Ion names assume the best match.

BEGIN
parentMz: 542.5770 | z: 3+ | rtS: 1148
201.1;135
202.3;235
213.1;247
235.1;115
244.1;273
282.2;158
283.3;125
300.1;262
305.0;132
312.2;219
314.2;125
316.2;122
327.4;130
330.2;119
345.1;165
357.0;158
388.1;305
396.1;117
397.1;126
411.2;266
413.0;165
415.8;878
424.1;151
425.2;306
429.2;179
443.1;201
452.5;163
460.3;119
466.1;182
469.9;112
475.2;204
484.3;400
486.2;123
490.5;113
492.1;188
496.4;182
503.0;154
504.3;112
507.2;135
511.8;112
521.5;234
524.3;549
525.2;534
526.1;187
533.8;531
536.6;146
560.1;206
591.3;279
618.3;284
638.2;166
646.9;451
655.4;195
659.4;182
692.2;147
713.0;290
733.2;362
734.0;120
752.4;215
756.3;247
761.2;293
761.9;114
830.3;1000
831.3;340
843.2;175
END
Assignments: y3 388.1, y7²⁺ 415.8, y8²⁺ 484.3, y4-NH3 486.2, y10²⁺ 591.3, y5 618.3, y11²⁺ 655.4, y12²⁺ 713.0, y6 733.2, y13²⁺ 756.3, y7 830.3, y7+i 831.3
Assignment: NSDQTIHPN(deam)DDVNR, probability 90%; alternatively NSDQTIHPNDDVN(deam)R, probability 5%
Chemical formula: C64H100N22O28 | Intensity explained: 31% | Taxon: Bacillus subtilis | Observed mass: 1624.709 Da

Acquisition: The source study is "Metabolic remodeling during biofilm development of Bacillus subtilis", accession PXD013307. The sample is from Bacillus subtilis subsp. subtilis NCIB 3610 = ATCC 6051 = DSM 10. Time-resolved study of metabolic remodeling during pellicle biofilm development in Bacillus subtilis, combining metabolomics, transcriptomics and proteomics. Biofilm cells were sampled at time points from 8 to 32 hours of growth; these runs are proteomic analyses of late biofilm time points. Sample details: strain: NCIB 3610; material: pellicle biofilm cells; time: 28 h. Digested with trypsin. Fragment ions were generated by HCD. Low-resolution MS/MS; allow 0.5 m/z on fragment masses.